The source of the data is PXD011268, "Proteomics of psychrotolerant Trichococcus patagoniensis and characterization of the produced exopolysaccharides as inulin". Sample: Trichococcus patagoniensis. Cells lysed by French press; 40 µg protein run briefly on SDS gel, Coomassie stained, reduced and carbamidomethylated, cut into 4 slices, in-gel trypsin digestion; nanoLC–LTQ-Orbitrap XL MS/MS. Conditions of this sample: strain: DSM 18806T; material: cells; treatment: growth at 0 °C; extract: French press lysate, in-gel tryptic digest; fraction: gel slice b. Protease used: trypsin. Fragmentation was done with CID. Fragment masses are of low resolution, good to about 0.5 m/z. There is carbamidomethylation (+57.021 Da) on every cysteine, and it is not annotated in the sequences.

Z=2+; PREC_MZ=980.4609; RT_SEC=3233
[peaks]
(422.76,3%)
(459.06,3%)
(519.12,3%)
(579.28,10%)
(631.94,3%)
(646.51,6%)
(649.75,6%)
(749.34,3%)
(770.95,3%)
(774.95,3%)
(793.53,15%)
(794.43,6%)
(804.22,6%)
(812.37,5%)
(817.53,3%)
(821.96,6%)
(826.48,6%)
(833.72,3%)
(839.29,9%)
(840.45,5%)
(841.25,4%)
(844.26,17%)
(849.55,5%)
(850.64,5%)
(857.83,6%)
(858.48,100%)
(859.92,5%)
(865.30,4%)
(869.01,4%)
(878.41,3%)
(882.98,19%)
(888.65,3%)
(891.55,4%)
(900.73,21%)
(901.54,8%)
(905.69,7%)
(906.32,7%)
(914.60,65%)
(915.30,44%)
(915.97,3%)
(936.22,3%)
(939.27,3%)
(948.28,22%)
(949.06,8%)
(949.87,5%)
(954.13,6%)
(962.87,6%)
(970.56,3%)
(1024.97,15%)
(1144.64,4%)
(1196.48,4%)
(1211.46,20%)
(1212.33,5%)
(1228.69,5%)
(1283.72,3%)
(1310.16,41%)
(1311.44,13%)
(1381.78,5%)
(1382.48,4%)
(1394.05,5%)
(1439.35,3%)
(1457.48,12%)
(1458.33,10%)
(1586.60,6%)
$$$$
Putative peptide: M(+15.99)RM(+15.99)QPYDAWVFEEII (very high, 99%)
Modifications: oxidation on M1 and oxidation on M3 | Theoretical neutral mass: 1958.8907 Da | Matched intensity: 46% | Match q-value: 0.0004 | Species: Trichococcus patagoniensis
Marked peaks:
m/z 749.34: y6
m/z 579.28: b4
m/z 839.29: b6
m/z 954.13: b7
m/z 1211.46: b9
m/z 1310.16: b10
m/z 1457.48: b11
m/z 1586.60: b12
m/z 858.48: b13++
m/z 914.60: b14++
m/z 936.22: b7-H2O
m/z 1439.35: b11-H2O
m/z 840.45: b6 13C
m/z 1212.33: b9 13C
m/z 1458.33: b11 13C